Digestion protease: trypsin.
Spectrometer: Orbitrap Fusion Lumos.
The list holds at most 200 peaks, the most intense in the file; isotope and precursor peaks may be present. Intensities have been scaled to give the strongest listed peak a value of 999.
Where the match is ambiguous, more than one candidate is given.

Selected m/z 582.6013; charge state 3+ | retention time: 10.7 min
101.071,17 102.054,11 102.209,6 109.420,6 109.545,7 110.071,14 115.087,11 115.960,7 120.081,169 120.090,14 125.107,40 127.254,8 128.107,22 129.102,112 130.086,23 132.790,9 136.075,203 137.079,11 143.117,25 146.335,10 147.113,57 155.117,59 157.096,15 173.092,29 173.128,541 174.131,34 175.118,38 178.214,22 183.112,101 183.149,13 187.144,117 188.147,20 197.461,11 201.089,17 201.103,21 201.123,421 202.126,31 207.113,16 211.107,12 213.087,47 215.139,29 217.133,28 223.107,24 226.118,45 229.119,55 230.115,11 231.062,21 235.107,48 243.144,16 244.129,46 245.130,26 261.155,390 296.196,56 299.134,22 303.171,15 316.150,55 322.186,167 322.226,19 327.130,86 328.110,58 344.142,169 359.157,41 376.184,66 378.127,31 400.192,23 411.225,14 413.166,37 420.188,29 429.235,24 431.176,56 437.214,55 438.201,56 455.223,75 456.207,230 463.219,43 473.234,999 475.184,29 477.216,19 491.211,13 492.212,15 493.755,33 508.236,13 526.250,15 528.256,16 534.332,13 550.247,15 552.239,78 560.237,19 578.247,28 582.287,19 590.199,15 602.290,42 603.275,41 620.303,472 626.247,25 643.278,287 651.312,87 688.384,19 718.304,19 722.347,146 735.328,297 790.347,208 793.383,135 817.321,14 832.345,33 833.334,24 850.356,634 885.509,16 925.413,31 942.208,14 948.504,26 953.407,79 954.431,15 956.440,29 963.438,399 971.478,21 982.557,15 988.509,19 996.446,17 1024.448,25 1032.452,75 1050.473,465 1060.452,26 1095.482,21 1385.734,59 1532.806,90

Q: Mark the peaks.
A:
imm(Q) 101.071
imm(E) 102.054
imm(F) 120.081
imm(Y) 136.075
imm(Y) isotope 137.079
y1 175.118
y2 322.186
b3 400.192
y3-NH3 420.188
y3 437.214
b4 528.256
y4 552.239
b5-NH3 626.247
b5 643.278
y5 651.312
y6 722.347
b6 790.347
y7 793.383
a7 925.413
b7 953.407
y8 956.440
a8 996.446
b8 1024.448
b9 1095.482

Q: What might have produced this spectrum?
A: RNEQDFYAAVDDFR, 0.99